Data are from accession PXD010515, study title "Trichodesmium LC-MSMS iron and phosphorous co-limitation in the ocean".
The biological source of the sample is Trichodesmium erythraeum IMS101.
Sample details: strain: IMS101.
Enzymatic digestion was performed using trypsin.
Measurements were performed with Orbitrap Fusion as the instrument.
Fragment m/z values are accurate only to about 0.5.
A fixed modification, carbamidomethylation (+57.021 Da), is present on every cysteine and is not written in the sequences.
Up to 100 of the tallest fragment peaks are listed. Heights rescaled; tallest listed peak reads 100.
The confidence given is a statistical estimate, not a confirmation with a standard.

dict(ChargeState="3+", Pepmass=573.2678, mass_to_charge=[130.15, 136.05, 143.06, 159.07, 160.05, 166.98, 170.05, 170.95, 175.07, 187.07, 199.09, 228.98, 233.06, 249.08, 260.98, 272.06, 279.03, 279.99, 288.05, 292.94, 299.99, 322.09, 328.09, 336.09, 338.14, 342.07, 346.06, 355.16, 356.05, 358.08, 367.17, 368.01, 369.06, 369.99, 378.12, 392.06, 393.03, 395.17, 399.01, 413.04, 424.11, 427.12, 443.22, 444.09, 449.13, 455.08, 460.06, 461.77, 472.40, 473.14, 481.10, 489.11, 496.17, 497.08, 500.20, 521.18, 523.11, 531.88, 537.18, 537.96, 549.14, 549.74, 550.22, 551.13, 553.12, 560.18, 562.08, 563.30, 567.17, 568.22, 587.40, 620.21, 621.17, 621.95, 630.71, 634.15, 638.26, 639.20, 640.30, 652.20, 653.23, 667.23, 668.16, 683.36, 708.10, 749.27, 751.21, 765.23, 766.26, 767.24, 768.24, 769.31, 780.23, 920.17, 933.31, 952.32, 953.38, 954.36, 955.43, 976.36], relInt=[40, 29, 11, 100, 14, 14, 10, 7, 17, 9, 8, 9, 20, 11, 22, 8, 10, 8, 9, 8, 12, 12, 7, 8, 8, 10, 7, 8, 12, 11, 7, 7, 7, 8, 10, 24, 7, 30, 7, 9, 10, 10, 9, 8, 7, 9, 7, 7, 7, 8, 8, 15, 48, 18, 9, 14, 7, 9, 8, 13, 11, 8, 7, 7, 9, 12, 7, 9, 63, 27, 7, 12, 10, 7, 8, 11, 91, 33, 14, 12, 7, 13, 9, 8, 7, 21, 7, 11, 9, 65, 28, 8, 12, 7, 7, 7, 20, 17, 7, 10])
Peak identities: 175.07: y1 +R, 338.14: y2 +Y, 395.17: y3 +G, 496.17: y4 +T, 567.17: y5 +A, 638.26: y6 +A, 767.24: y7 +E, 953.38: y8 +W, 260.98: b2 +EM, 537.18: b4 +IY, 652.20: b5 +D, 765.23: b6 +L, 378.12: y3-NH3, 620.21: y6-H2O, 356.05: b3-H2O, 634.15: b5-H2O, 933.31: b7-H2O, 233.06: a2, 346.06: a3, 136.05: immonium Y, 159.07: immonium W, 497.08: y4 isotope, 568.22: y5 isotope, 639.20: y6 isotope, 768.24: y7 isotope
Putative peptide: EMIYDLWEAATGYR (confidence 99%)
Mods: none
Chemical formula: C78H112N18O24S
Calculated monoisotopic mass: 1716.7818 Da
Error: -0.1 ppm
Matched intensity: 49%
Protein match: NAD(P)H-quinone oxidoreductase subunit H (ndhH, Q10VG2)
Residues: 139-152
Taxon: Trichodesmium erythraeum
Order not fixed by the main ion series: E1-M2, I3-Y4